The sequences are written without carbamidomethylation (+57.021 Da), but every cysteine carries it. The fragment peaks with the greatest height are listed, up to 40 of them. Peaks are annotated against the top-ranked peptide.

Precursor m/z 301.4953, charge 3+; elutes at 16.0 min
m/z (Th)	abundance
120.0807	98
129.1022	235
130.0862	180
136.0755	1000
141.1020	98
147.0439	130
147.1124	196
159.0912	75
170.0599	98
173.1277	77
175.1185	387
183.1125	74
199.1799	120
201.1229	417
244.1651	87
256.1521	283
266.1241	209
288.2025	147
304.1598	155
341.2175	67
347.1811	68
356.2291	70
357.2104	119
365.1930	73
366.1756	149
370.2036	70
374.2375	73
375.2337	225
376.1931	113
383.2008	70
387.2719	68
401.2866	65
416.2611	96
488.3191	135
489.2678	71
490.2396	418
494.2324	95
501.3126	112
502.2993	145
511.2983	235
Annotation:
147.1124 → y_1+
374.2375 → y_3+
511.2983 → y_4+
256.1521 → y_4++
370.2036 → y_6++
129.1022 → y_1-H2O+
130.0862 → y_1-NH3+
356.2291 → y_3-H2O+
357.2104 → y_3-NH3+
365.1930 → internal HQV
366.1756 → internal DLH
494.2324 → internal DLHQ
136.0755 → Imm-Y
Best candidate: YDLHQVK
How sure: 0.98
Mods: none | Monoisotopic mass: 901.4658 Da | Precursor mass error: -1.9 ppm | Intensity explained: 42% | Bond coverage: 4 of 6 | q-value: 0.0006 | Organism: Homo sapiens | Precursor neutral mass: 901.464 Da | Order not fixed by the main ion series: D2-L3, Q5-V6

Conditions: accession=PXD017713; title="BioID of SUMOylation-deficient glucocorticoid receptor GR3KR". The sample comes from Homo sapiens. Sample conditions: strain: Flp-In 293 T-REx; material: cells; genotype: BirA*-GR3KR SUMOylation-deficient glucocorticoid receptor (K277,293,703R), tetracycline-inducible; treatment: dexamethasone; time: 6 h; extract: Strep-Tactin biotin pull-down. enzyme=trypsin. The measurements used LTQ Orbitrap Elite as the mass spectrometer and HCD for fragmentation.